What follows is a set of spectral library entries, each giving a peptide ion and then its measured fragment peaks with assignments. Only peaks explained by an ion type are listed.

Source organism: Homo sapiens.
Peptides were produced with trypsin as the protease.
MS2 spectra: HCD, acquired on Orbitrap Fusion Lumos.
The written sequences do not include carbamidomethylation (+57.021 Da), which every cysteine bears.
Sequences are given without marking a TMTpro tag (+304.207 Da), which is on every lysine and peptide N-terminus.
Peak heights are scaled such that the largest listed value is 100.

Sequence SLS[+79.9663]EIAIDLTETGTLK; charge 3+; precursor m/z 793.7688
201.123 14 ID-CO internal
229.118 10 ID internal
231.098 10 TE internal
300.155 11 AID internal
305.215 17 cleaved tag
392.246 10 b1+
451.320 100 y1+
505.331 10 b2+
564.404 38 y2+
574.352 13 b3-H3PO4+
665.451 13 y3+
703.395 75 b4-H3PO4+
722.473 24 y4+
801.371 23 b4+
805.510 10 y5-H2O+
816.479 43 b5-H3PO4+
823.521 20 y5+
887.515 68 b6-H3PO4+
914.456 17 b5+
985.492 39 b6+
1000.600 19 b7-H3PO4+
1115.627 27 b8-H3PO4+
1213.602 18 b8+
Probability correct: 0.99

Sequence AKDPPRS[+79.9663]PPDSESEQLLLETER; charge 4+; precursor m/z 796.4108
175.119 24 y1+
305.214 24 cleaved tag
376.252 6 b1+
405.209 16 y3+
428.254 19 y7-H2O++
462.294 100 b3++
534.252 13 y4+
647.336 24 y5+
671.908 13 b7-H3PO4++
760.419 27 y6+
855.500 9 y7-H2O+
871.924 7 y15++
873.504 19 y7+
923.580 28 b3+
1001.562 13 y8+
1081.539 36 y19-H3PO4++
1217.637 8 y10+
1433.711 19 y12+
1742.843 18 y15+
Probability correct: 0.99

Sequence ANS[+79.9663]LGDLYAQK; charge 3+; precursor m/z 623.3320
136.076 91 Y immonium
207.113 13 YA-CO internal
235.108 6 YA internal
281.680 12 y2-NH3++
305.215 25 cleaved tag
348.257 6 a1+
376.252 25 b1+
451.320 100 y1+
490.295 24 b2+
559.316 46 b3-H3PO4+
561.368 8 y2-H2O+
562.352 27 y2-NH3+
579.379 40 y2+
650.416 56 y3+
672.401 20 b4-H3PO4+
729.422 10 b5-H3PO4+
813.479 15 y4+
844.448 95 b6-H3PO4+
942.425 57 b6+
957.532 21 b7-H3PO4+
1055.510 8 b7+
1056.512 9 b7+ iso1
Probability correct: 0.99